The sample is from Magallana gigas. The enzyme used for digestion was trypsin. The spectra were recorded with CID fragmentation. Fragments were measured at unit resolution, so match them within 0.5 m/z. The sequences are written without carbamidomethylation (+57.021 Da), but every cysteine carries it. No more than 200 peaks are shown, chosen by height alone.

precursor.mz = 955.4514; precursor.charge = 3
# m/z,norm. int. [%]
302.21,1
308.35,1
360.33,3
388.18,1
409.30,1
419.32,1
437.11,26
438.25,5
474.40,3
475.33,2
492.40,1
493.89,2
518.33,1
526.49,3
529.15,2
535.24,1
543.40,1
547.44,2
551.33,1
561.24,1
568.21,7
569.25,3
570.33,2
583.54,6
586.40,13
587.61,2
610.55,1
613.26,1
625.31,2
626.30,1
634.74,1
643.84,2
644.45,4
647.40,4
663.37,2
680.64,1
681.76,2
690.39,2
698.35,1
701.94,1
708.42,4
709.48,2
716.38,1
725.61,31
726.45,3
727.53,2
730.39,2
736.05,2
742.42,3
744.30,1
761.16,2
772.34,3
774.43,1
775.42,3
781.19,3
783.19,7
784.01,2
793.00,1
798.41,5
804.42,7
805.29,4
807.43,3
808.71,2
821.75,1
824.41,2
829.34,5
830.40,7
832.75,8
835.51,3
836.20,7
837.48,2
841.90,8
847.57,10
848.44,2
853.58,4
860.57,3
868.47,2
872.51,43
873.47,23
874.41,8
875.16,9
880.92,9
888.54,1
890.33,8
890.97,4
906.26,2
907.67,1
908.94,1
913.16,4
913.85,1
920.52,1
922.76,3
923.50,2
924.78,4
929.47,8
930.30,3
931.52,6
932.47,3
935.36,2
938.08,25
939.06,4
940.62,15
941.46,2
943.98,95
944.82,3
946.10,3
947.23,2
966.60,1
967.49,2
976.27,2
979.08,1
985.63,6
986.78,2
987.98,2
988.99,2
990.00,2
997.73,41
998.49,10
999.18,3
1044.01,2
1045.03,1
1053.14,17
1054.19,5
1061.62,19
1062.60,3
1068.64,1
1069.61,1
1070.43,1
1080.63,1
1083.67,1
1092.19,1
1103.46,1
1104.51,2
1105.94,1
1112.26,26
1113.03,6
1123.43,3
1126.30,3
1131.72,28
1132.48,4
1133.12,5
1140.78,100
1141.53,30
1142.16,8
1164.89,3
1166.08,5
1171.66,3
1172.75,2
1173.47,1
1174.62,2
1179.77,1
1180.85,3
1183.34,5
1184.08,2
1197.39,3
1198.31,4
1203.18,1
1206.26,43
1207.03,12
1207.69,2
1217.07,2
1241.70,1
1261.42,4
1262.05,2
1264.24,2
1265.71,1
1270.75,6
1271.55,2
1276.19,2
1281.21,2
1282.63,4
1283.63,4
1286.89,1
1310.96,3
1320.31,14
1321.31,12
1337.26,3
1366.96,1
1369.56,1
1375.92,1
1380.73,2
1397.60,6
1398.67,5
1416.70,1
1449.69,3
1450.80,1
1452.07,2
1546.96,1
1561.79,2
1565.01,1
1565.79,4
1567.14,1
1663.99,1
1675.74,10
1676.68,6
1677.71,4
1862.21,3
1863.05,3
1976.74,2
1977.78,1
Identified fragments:
647.40 → y5
775.42 → y6
872.51 → y7
1171.66 → y9
586.40 → y9++
1449.69 → y11
725.61 → y11++
997.73 → y16++
1061.62 → y17++
1112.26 → y18++
1140.78 → y19++
1206.26 → y20++
1270.75 → y21++
1320.31 → y22++
1131.72 → y19-H2O++
568.21 → b5-NH3
625.31 → b6-NH3
1675.74 → b15-H2O
437.11 → b4-NH3 or y7++
847.57 → b15++ or y21+++
940.62 → y15++ or b16++
569.25 → b5-NH3 isotope
873.47 → y7 isotope
1172.75 → y9 isotope
1450.80 → y11 isotope
First choice: QPVEMGTQNTDVDYDWIPKETLER
Match probability: 0.99
Runners-up: none
Formula: C124H190N32O44S
Calculated monoisotopic mass: 2863.3334 Da
Precursor error: -0.4 ppm
Intensity explained: 42%
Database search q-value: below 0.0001
Stretches of unproven order: Q1-P2, N9-D13, Y14-D15, W16-I17, E20-R24